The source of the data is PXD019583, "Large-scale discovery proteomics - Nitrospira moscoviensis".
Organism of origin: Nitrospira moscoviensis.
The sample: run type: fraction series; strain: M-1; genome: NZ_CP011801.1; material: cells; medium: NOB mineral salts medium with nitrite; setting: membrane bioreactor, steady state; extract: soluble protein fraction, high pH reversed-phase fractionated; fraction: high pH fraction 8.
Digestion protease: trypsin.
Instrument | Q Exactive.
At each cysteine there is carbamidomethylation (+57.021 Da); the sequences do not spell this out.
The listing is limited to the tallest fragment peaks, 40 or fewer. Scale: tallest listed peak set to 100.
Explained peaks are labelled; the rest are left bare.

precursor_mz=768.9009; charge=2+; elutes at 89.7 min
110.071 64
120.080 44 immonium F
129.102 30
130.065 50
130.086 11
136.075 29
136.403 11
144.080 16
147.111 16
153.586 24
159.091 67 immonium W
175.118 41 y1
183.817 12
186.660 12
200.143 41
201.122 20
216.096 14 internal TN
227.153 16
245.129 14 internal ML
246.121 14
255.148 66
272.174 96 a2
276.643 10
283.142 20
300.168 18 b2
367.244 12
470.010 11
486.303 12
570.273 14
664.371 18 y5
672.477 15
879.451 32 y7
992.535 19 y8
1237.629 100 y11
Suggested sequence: WLGGMLTNFQTIR
Confidence in the match: 90%
Mods: none | Molecular formula: C70H109N19O18S | Monoisotopic mass: 1535.7919 Da | Explained intensity: 47% | Cleavages seen: 5 of 12 | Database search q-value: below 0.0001 | Protein: Small ribosomal subunit protein uS2 (rpsB, A0A0K2GB56) | Protein positions: 96-108 | Species: Nitrospira moscoviensis